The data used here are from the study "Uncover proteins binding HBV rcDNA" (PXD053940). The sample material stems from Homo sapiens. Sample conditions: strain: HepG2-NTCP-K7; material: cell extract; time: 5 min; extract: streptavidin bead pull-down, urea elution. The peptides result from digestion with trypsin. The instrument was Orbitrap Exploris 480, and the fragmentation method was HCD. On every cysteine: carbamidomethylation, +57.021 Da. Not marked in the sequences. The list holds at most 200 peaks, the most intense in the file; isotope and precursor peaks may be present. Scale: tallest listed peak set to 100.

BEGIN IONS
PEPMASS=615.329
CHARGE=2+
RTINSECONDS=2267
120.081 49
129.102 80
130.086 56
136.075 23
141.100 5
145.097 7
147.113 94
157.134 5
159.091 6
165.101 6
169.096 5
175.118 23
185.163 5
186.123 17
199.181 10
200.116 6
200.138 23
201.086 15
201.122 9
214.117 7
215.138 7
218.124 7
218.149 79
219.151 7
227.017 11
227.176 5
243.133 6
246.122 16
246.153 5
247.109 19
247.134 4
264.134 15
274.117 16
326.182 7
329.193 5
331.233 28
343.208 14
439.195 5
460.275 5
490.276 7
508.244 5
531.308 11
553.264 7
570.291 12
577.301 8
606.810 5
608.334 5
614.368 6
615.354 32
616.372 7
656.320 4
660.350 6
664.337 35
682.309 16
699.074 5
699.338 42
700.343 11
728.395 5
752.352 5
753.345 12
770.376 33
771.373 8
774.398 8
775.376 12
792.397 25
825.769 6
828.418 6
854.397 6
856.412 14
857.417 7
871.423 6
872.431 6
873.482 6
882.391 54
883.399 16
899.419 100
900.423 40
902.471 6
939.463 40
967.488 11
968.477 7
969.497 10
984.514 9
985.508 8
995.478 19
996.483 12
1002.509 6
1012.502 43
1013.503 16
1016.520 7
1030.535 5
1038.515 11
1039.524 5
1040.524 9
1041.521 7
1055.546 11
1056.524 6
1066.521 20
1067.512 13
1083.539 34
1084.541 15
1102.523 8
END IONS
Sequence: [+43.0058]-RQELEAELAK
Match probability: 0.90
Formula: C51H88N16O19 | Intensity explained: 60% | Bonds covered: 8 of 9 | Observed mass: 1228.643 Da
Matched peaks: 147.113 y1, 218.149 y2, 331.233 y3, 460.275 y4, 531.308 y5, 660.350 y6, 902.471 y8, 1030.535 y9, 200.116 b1, 570.291 b4, 699.338 b5, 770.376 b6, 899.419 b7, 1012.502 b8, 1083.539 b9, 129.102 y1-H2O, 130.086 y1-NH3, 200.138 y2-H2O, 201.122 y2-NH3, 553.264 b4-NH3, 682.309 b5-NH3, 753.345 b6-NH3, 882.391 b7-NH3, 995.478 b8-NH3, 1066.521 b9-NH3, 871.423 a7, 984.514 a8, 1055.546 a9, 606.810 precursor-NH3^2+, 201.086 internal-EA, 215.138 internal-EL-CO, 243.133 internal-EL, 219.151 y2 isotope, 700.343 b5 isotope, 771.373 b6 isotope, 872.431 a7 isotope, 883.399 b7-NH3 isotope, 900.423 b7 isotope, 996.483 b8-NH3 isotope, 1013.503 b8 isotope, 1084.541 b9 isotope